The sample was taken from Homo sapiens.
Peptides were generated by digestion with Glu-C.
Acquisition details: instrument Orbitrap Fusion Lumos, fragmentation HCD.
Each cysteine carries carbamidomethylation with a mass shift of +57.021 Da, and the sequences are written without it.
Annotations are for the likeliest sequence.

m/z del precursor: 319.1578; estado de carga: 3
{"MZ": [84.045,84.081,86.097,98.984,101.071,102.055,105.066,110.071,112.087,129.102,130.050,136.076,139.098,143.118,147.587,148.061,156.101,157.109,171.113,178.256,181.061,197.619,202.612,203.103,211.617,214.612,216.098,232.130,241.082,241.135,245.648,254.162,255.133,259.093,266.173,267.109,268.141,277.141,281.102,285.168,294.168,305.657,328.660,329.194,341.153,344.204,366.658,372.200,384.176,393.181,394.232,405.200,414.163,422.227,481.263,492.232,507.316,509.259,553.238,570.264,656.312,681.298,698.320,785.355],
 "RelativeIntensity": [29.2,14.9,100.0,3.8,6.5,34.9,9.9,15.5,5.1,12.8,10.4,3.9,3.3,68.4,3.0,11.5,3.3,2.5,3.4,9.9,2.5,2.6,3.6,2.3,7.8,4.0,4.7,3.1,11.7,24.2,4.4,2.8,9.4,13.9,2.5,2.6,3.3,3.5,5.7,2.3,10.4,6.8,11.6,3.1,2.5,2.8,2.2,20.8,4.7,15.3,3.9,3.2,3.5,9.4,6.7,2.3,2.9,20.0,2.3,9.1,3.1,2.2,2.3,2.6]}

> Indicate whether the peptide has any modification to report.
No, none.

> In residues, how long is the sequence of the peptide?
Residue count: 8.

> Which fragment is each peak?
y1: 148.061
y3: 414.163
y4: 570.264
y5: 698.320
y6: 785.355
y6++: 393.181
b2: 171.113
y1-H2O: 130.050
y2-H2O: 259.093
y4-NH3: 553.238
y5-NH3: 681.298
y5-NH3++: 341.153
y6-H2O++: 384.176
a2: 143.118
int(SQ): 216.098
int(RH-CO): 266.173
int(HE): 267.109
int(QR): 285.168
int(RH): 294.168
int(SQR): 372.200
int(QRH): 422.227
int(SQRH): 509.259
immonium E-H2O: 84.045
immonium L/I: 86.097
immonium Q: 101.071
immonium E: 102.055
immonium H: 110.071
immonium R-NH3: 112.087

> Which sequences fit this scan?
GLSQRHEE (confidence 99%)

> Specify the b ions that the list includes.
b2.

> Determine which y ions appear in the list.
y1, y3, y4, y5 and y6.

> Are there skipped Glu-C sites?
The count is 1, after E7.

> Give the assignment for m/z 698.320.
At m/z 698.320: y5, corresponding to the last 5 residues (QRHEE), charge 1+.